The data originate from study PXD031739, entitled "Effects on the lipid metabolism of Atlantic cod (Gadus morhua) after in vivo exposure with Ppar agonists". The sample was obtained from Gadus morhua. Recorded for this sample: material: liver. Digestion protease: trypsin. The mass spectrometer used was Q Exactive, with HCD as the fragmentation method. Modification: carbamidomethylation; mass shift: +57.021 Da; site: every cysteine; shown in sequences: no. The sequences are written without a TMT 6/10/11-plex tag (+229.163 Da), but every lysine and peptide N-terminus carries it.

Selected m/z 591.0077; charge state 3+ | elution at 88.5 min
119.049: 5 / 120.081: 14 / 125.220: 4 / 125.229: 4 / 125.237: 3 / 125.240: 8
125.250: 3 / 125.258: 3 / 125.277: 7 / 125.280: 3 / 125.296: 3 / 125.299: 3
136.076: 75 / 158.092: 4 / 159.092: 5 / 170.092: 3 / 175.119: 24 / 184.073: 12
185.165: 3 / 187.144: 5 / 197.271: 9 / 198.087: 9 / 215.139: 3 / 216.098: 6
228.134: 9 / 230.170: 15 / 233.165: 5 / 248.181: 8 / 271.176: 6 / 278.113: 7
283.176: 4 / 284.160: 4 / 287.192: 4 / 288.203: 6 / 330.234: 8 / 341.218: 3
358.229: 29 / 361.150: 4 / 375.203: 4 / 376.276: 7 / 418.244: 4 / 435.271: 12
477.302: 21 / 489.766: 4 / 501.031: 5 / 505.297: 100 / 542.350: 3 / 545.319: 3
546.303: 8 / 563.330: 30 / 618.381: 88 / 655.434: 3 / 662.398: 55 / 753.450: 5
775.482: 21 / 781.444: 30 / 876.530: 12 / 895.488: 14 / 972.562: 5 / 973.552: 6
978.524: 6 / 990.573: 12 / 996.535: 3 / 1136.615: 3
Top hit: GAFIYNTLVQFIR
Match probability: 0.99
PTMs: only the fixed ones; Molecular formula: C82[13C]4H132N19[15N]O20; Calculated mass: 1770.0031 Da; Precursor error: -1.0 ppm; Matched intensity: 84%; Observed mass: 1770.001 Da; Stretches of unproven order: none
Fragment ions: 120.081 is imm. F, 136.076 is imm. Y, 158.092 is y1-NH3, 175.119 is y1, 187.144 is int(TL-CO), 198.087 is int(NT-H2O), 215.139 is int(TL), 216.098 is int(NT), 228.134 is int(VQ), 230.170 is intact tag, 271.176 is y2-NH3, 278.113 is int(YN), 287.192 is b1, 288.203 is y2, 330.234 is a2, 341.218 is int(LVQ), 358.229 is b2, 375.203 is int(VQF), 418.244 is y3-NH3, 435.271 is y3, 477.302 is a3, 505.297 is b3, 545.319 is y4-H2O, 546.303 is y4-NH3, 563.330 is y4, 618.381 is b4, 662.398 is y5, 753.450 is a5, 775.482 is y6, 781.444 is b5, 876.530 is y7, 895.488 is b6, 972.562 is y8-H2O, 973.552 is y8-NH3, 978.524 is b7-H2O, 990.573 is y8, 996.535 is b7, 1136.615 is y9-NH3